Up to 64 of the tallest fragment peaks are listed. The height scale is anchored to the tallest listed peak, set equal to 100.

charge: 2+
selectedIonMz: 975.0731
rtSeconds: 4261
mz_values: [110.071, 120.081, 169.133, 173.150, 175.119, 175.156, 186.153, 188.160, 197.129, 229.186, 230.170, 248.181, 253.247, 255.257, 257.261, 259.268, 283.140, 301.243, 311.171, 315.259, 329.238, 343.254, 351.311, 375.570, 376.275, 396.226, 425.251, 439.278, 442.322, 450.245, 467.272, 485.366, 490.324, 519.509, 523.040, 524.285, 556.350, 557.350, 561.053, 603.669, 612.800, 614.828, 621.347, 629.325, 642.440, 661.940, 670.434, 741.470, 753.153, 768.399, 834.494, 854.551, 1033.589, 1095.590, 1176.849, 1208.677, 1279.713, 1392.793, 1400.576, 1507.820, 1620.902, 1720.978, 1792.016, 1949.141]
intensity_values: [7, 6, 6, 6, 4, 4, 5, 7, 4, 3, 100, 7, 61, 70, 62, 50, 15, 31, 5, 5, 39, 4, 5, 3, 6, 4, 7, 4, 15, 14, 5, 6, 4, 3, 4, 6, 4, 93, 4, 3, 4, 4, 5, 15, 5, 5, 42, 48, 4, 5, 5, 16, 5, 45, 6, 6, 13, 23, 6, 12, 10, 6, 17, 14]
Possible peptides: {"(+229.16)-VLDLAIPVNRPGQLQS": "low, 50%", "(+229.16)-VLDLAIPVNRPGQIQS": "low, 50%"}
Leucine and isoleucine cannot be told apart here.
Neutral mass: 1948.132 Da
Fragment assignments (first sequence):
mz,ion
629.325,y6
1095.590,y10
1208.677,y11
1279.713,y12
1392.793,y13
1507.820,y14
1620.902,y15
329.238,b1
442.322,b2
557.350,b3
670.434,b4
741.470,b5
854.551,b6
768.399,y7-NH3
301.243,a1
642.440,a4
1949.141,precursor
169.133,int(PV-CO)
197.129,int(PV)
283.140,int(PGQ)
311.171,int(PVN)
396.226,int(PGQL)
467.272,int(PVNR)
524.285,int(PGQLQ)
621.347,int(PVNRPG)
230.170,cleaved tag

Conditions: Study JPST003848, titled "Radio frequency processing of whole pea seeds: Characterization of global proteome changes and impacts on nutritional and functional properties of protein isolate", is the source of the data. The sample was obtained from Lathyrus oleraceus subsp. oleraceus. Conditions of this sample: material: seed protein isolate. Enzymatic digestion was performed using trypsin. Instrument used: Q Exactive.